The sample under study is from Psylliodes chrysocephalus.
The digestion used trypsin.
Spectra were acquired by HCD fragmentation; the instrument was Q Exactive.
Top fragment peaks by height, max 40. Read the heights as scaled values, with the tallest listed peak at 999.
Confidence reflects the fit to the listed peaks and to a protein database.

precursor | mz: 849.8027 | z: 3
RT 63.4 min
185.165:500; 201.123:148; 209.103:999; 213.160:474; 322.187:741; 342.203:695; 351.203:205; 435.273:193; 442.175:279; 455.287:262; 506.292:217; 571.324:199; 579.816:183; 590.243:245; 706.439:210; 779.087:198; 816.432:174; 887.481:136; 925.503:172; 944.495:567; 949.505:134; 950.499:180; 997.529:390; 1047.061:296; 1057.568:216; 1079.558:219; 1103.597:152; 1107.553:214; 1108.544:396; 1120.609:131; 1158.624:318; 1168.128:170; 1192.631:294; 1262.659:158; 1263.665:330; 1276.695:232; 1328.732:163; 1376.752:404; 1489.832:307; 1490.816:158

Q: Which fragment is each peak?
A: 351.20 y3 +GFK, 816.43 y7, 887.48 y8 +A, 944.50 y9 +G, 1057.57 y10 +L, 1158.62 y11 +T, 579.82 y11^2+, 1328.73 y13 +GI, 925.50 y18^2+, 997.53 y20^2+ +GS, 1047.06 y21^2+ +V, 1103.60 y22^2+ +I, 1168.13 y23^2+ +E, 779.09 y23^3+, 213.16 b2 +LV, 342.20 b3 +E, 455.29 b4 +I, 950.50 b9, 1120.61 b11 +LG, 1276.70 b13 +VG, 1490.82 b15 +IT, 1192.63 b24-NH3^2+, 185.17 a2, 201.12 SI internal, 209.10 AH internal

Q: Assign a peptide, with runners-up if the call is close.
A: LVEIVGSHDLGVGITLGAHQSIGFK, 0.99